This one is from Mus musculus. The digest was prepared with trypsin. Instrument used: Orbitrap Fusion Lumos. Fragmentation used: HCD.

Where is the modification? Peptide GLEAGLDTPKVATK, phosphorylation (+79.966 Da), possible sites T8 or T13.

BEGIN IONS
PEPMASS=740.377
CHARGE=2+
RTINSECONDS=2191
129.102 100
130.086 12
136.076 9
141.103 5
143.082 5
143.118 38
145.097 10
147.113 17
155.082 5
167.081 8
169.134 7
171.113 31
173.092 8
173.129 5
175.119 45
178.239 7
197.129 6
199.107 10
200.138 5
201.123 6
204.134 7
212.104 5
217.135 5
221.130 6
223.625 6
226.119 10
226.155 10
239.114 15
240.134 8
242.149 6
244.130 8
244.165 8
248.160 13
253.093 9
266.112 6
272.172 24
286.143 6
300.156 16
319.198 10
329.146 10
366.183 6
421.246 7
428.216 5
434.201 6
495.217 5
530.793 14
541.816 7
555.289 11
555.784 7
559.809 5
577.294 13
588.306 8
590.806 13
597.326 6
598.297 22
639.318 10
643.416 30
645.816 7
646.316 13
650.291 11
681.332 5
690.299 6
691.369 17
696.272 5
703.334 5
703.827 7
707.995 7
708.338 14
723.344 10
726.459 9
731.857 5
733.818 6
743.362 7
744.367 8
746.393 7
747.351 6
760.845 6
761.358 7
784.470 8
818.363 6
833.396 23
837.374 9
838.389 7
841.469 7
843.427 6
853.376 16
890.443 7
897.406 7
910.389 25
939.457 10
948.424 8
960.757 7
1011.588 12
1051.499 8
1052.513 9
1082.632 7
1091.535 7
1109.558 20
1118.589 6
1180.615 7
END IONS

The modification lies on T8, hence GLEAGLDT(+79.97)PKVATK. T8 accounts for y2 at 248.160, y3 at 319.198 and y6 at 643.416, which T13 cannot do.

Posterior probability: 99%
Ion assignments: {"y1": 147.113, "y2": 248.160, "y3": 319.198, "y6": 643.416, "y8": 939.457, "y10": 1109.558, "y10^2": 555.289, "y11": 1180.615, "y11^2": 590.806, "b2": 171.113, "b3": 300.156, "b5": 428.216, "y1-H2O": 129.102, "y1-NH3": 130.086, "y7-H3PO4": 726.459, "y8-H3PO4": 841.469, "y8-H3PO4^2": 421.246, "y10-H3PO4": 1011.588, "y10-H2O": 1091.535, "y11-H3PO4": 1082.632, "y11-H3PO4^2": 541.816, "y12-H2O^2": 646.316, "a2": 143.118, "precursor-NH3^2": 731.857, "int(AGL)": 242.149}